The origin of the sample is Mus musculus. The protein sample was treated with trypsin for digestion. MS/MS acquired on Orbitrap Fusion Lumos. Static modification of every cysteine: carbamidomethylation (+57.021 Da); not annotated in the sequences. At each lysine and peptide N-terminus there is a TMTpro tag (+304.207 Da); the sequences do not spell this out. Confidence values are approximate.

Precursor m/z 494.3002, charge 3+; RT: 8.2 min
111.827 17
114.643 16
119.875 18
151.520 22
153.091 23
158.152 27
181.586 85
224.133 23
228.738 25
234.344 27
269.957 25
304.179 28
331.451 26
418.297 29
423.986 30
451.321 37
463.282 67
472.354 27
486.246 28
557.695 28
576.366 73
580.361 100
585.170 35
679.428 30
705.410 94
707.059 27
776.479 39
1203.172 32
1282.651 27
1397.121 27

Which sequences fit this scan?
GTLEPVEK
How sure: 99%

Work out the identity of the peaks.
451.321 y1, 463.282 b2, 576.366 b3, 580.361 y2, 679.428 y3, 705.410 b4, 776.479 y4

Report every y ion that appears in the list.
y1, y2, y3 and y4.